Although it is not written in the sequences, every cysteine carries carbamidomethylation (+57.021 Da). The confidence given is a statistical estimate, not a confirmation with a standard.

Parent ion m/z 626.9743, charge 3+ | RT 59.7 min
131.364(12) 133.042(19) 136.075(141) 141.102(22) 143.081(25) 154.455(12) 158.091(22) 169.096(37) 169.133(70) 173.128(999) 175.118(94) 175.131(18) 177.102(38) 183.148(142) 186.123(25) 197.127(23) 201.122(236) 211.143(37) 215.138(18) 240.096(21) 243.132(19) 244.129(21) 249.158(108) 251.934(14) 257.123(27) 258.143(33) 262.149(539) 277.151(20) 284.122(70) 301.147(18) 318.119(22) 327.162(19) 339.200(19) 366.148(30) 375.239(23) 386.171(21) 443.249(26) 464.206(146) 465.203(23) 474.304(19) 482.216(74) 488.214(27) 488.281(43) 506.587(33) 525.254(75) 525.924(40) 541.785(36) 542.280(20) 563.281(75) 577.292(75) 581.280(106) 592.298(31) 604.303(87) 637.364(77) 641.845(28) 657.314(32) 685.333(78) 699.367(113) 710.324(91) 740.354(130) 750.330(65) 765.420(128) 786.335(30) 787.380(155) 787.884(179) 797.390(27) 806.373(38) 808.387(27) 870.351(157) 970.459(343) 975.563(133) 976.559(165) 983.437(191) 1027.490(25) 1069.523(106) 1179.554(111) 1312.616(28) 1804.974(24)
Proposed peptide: TVIEQ[+0.9840]QPVLCEVFCR [weak, 50%]; TVIEQQ[+0.9840]PVLCEVFCR [weak, 40%]; TVIEQQPVLCEVFCR via the M+1 peak [very weak, 5%]
Neutral mass: 1877.901 Da
Matched peaks (top candidate): 175.118 (y1) | 482.216 (y3) | 581.280 (y4) | 710.324 (y5) | 870.351 (y6) | 983.437 (y7) | 1179.554 (y9) | 201.122 (b2) | 443.249 (b4) | 797.390 (b7) | 158.091 (y1-NH3) | 318.119 (y2-NH3) | 464.206 (y3-H2O) | 173.128 (a2) | 133.042 (imm(C(cam)))

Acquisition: Derived from Homo sapiens. The sample: material: urine; method: MStern blot, Q Exactive, 75 min gradient, DDA. The protease used was trypsin. Fragmentation: HCD.